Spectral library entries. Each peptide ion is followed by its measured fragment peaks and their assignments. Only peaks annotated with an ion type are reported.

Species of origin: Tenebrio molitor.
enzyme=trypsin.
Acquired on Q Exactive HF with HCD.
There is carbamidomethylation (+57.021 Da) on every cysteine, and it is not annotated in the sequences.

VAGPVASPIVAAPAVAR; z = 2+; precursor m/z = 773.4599
127.0869  24 "int GP-CO"; 143.1178  23 "a(2)+"
155.0814  73 "int GP"; 169.1334  153 "int PV-CO"
171.1129  28 "b(2)+"; 175.1191  37 "y(1)+"
183.1486  19 "int PI-CO"; 197.1284  59 "int PV"
211.1437  21 "int PI"; 226.1186  34 "int AGP"
228.1347  24 "b(3)+"; 246.1567  19 "y(2)+"
254.1496  90 "int GPV"; 268.1647  63 "int PVA"
297.1910  122 "a(4)+"; 325.1866  156 "b(4)+"
339.2026  16 "int VAAP"; 355.1975  36 "int PVAS"
424.2512  37 "b(5)+"; 467.2966  42 "a(6)+"
482.8022  23 "y(10)++"; 495.2933  52 "b(6)+"
513.3143  108 "y(5)+"; 564.3158  45 "b(7)-H2O+"
584.3514  89 "y(6)+"; 655.3890  151 "y(7)+"
659.8966  16 "y(14)++"; 679.4050  26 "y(15)-H2O++"
754.4571  123 "y(8)+"; 867.5450  53 "y(9)+"
964.5938  999 "y(10)+"; 1051.6257  532 "y(11)+"
1122.6622  310 "y(12)+"; 1375.7982  20 "y(15)+"
Estimated confidence: 99%

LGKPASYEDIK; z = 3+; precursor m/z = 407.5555
129.1025  999 "y(1)-H2O+"; 130.0865  157 "y(1)-NH3+"
136.0758  354 "Y immonium"; 141.1022  127 "b(3)-H2O++"
143.1178  52 "a(2)+"; 147.1129  323 "y(1)+"
169.0973  178 "int PA"; 171.1129  32 "b(2)+"
186.1236  292 "int GK"; 223.1089  63 "int SY-CO"
227.0646  24 "int ED-H2O"; 238.1184  30 "int PAS-H2O"
242.1862  51 "y(2)-H2O+"; 245.0767  43 "int ED"
251.1035  38 "int SY"; 256.1294  65 "int PAS"
260.1970  444 "y(2)+"; 293.1138  21 "int YE"
375.2234  69 "y(3)+"; 419.1942  31 "int PASY"
452.7230  47 "y(8)-H2O++"; 461.7292  186 "y(8)++"
467.3005  20 "b(5)+"; 486.2611  44 "y(4)-H2O+"
495.1730  52 "int SYED"; 504.2669  108 "y(4)+"
536.3210  23 "b(6)-H2O+"; 548.2333  50 "int PASYE"
554.3361  60 "b(6)+"; 663.2622  243 "int PASYED"
667.3278  90 "y(5)+"; 717.3917  28 "b(7)+"
736.3486  22 "y(6)-H2O+"; 754.3636  148 "y(6)+"
825.4015  119 "y(7)+"; 904.4504  41 "y(8)-H2O+"
922.4515  360 "y(8)+"
Estimated confidence: 99%

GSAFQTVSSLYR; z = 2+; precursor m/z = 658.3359
120.0810  717 "F immonium"; 136.0757  553 "Y immonium"
145.0608  53 "b(2)+"; 175.1189  303 "y(1)+"
191.1180  117 "int AF-CO"; 198.0875  529 "b(3)-H2O+"
201.1235  68 "int TV"; 212.1023  86 "int QT-H2O"
216.0980  209 "b(3)+"; 219.1129  59 "int AF"
230.1129  53 "int QT"; 276.1340  176 "int FQ"
321.1548  74 "y(2)-NH3+"; 335.1710  140 "a(4)+"
338.1816  96 "y(2)+"; 363.1658  80 "b(4)+"
451.2681  60 "y(3)+"; 468.2543  104 "y(8)-H2O++"
538.2994  155 "y(4)+"; 625.3309  684 "y(5)+"
724.3996  465 "y(6)+"; 825.4463  999 "y(7)+"
935.4973  145 "y(8)-H2O+"; 936.4831  263 "y(8)-NH3+"
953.5059  649 "y(8)+"; 960.4744  107 "b(10)-H2O+"
1100.5760  142 "y(9)+"
Estimated confidence: 99%

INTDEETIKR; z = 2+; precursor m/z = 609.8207
175.1192  684 "y(1)+"; 200.1398  238 "a(2)+"
211.1087  215 "b(2)-NH3+"; 228.1344  495 "b(2)+"
303.2143  186 "y(2)+"; 496.2595  270 "y(8)++"
517.3466  218 "y(4)+"; 544.2734  228 "y(9)-H2O++"
544.7697  228 "y(9)-NH3++"; 553.2798  318 "y(9)++"
646.3922  407 "y(5)+"; 775.4323  546 "y(6)+"
890.4644  492 "y(7)+"; 991.5052  999 "y(8)+"
1088.5289  199 "y(9)-NH3+"; 1105.5471  404 "y(9)+"
Estimated confidence: 99%

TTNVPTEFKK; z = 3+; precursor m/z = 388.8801
120.0809  169 "F immonium"; 129.1025  740 "y(1)-H2O+"
130.0865  880 "y(1)-NH3+"; 147.1130  312 "y(1)+"
171.1130  67 "int PT-CO"; 175.1070  486 "a(2)+"
181.0976  40 "int PT-H2O"; 185.0922  102 "b(2)-H2O+"
186.1238  995 "int NV-CO"; 188.1034  39 "int TN-CO"
198.0867  82 "int TN-H2O"; 199.1083  84 "int PT"
203.1028  248 "b(2)+"; 214.1185  137 "int NV"
216.0979  612 "int TN"; 231.0975  52 "int TE"
257.1972  68 "y(2)-H2O+"; 275.2080  173 "y(2)+"
276.1720  188 "int FK"; 299.1348  118 "b(3)-H2O+"
310.1403  89 "int PTE-H2O"; 315.1667  58 "int TNV"
317.1466  93 "b(3)+"; 328.1502  152 "int PTE"
366.2086  69 "y(6)-H2O++"; 375.2135  296 "y(6)++"
378.1668  49 "int TEF"; 398.2043  57 "b(4)-H2O+"
405.2136  42 "int EFK"; 416.2151  71 "b(4)+"
422.2768  271 "y(3)+"; 473.2564  42 "y(8)-NH3++"
475.2180  146 "int PTEF"; 533.3065  110 "y(4)-H2O+"
551.3186  146 "y(4)+"; 603.3135  141 "int PTEFK"
634.3525  65 "y(5)-H2O+"; 652.3654  258 "y(5)+"
731.4069  201 "y(6)-H2O+"; 749.4198  999 "y(6)+"
848.4868  68 "y(7)+"
Estimated confidence: 99%

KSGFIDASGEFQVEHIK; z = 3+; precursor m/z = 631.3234
110.0717  122 "H immonium"; 120.0810  999 "F immonium"
129.1024  398 "y(1)-H2O+"; 130.0867  105 "y(1)-NH3+"
145.0608  50 "int SG"; 147.1127  171 "y(1)+"
159.0765  47 "int AS"; 187.0713  123 "int DA"
229.1185  40 "int ID"; 251.1501  92 "int HI"
256.0930  49 "int DAS-H2O"; 260.1964  100 "y(2)+"
267.1090  71 "int EH"; 274.1018  64 "int DAS"
276.1344  112 "int FQ"; 292.1292  124 "int SGF"
366.1779  109 "int VEH"; 368.7043  103 "y(6)-NH3++"
380.1942  60 "int EHI"; 397.2553  211 "y(3)+"
420.2236  69 "b(4)+"; 450.7501  70 "y(7)++"
479.2617  76 "int VEHI"; 494.2368  44 "int QVEH"
505.3129  38 "a(5)+"; 508.2909  71 "y(4)-H2O+"
526.3000  224 "y(4)+"; 533.3090  126 "b(5)+"
625.3687  375 "y(5)+"; 648.3373  203 "b(6)+"
701.3676  37 "b(7)-H2O+"; 719.3696  140 "b(7)+"
735.4221  93 "y(6)-H2O+"; 736.4050  190 "y(6)-NH3+"
753.4261  178 "y(6)+"; 788.3887  51 "b(8)-H2O+"
806.4027  67 "b(8)+"; 845.4174  47 "b(9)-H2O+"
863.4219  159 "b(9)+"; 900.4948  240 "y(7)+"
974.4568  51 "b(10)-H2O+"; 992.4691  330 "b(10)+"
1029.5364  47 "y(8)+"; 1086.5591  102 "y(9)+"
1139.5331  52 "b(11)+"; 1173.5846  81 "y(10)+"
1359.6498  38 "y(12)+"
Estimated confidence: 99%